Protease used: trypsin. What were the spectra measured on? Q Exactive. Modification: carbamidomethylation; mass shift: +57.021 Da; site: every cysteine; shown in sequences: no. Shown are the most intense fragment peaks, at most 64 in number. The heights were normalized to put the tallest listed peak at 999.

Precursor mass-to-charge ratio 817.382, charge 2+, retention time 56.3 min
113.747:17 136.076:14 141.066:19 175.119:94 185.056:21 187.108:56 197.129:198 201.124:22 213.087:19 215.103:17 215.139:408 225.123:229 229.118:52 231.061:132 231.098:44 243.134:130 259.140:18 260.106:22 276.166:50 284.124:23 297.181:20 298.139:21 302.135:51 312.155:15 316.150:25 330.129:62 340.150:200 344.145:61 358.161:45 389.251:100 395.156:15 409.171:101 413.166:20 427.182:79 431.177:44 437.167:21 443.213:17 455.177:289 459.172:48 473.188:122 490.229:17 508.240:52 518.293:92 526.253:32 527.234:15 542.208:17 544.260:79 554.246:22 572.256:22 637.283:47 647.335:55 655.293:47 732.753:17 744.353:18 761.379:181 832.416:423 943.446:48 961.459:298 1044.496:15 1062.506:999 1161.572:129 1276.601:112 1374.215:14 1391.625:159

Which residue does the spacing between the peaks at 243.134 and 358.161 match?
A residue mass of 115.027, that of aspartate (D), matches the observed gap of 115.027.

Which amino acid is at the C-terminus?
It is arginine (R).

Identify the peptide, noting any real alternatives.
ELDDVTEANEELTR
Assignment confidence: high, 99%

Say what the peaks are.
m/z 1062.51: y9
m/z 832.42: y7
m/z 215.14: a2
m/z 961.46: y8
m/z 455.18: b4-H2O
m/z 225.12: b2-H2O
m/z 340.15: b3-H2O
m/z 761.38: y6
m/z 1391.63: y12
m/z 231.06: int(DD)
m/z 243.13: b2
m/z 1161.57: y10
m/z 473.19: b4
m/z 1276.60: y11
m/z 389.25: y3
m/z 175.12: y1
m/z 518.29: y4
m/z 544.26: a5
m/z 330.13: int(DDV)
m/z 344.15: int(LDD)
m/z 187.11: int(DV-CO)
m/z 647.34: y5
m/z 229.12: int(LD)
m/z 302.14: int(TEA)
m/z 276.17: y2
m/z 943.45: y8-H2O
m/z 655.29: b6-H2O
m/z 358.16: b3
m/z 231.10: int(TE)
m/z 431.18: int(DDVT)
m/z 316.15: int(DVT)
m/z 284.12: int(TEA-H2O)
m/z 572.26: b5
m/z 201.12: int(VT)
m/z 554.25: b5-H2O
m/z 298.14: int(DVT-H2O)
m/z 213.09: int(TE-H2O)
m/z 259.14: y2-NH3
m/z 744.35: y6-NH3
m/z 215.10: int(DV)
m/z 443.21: int(LDDV)
m/z 1044.50: y9-H2O

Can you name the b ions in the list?
b2, b3, b4 and b5.